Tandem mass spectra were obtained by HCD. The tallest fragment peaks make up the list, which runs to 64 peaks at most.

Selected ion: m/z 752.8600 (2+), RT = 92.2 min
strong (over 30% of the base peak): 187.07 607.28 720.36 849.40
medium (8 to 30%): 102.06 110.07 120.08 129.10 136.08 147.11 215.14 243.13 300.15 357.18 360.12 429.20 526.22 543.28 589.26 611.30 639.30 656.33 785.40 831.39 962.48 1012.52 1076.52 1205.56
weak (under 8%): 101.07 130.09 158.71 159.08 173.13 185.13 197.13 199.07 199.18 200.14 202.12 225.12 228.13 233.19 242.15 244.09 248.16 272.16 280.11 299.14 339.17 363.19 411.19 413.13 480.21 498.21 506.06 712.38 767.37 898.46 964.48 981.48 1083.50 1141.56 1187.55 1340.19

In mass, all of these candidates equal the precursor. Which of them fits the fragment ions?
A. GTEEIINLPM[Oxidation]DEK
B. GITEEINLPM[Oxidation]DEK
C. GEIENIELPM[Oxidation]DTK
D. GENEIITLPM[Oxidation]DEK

Select C (GEIENIELPM[Oxidation]DTK). b and y ions matched in the spectrum: 2 for A, 2 for B, 14 for C and 5 for D.

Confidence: 90%
Fragment annotation: imm(E) 102.06, y1-18 129.10, y1-17 130.09, y1 147.11, a2 159.08, b2 187.07, internal-NI-28 200.14, internal-EI-28 215.14, internal-NI 228.13, internal-EI 243.13, internal-EN 244.09, y2 248.16, a3 272.16, b3 300.15, internal-IEN-18 339.17, internal-IEN 357.18, internal-PM[Oxidation]D 360.12, y3 363.19, b4-18 411.19, b4 429.20, b5-17 526.22, y5-64 543.28, y5-18 589.26, y5 607.28, b6-17 639.30, b6 656.33, y6 720.36, b7-18 767.37, y7-18 831.39, y7 849.40, b8 898.46, y8 962.48, y9 1076.52, y10-18 1187.55, y10 1205.56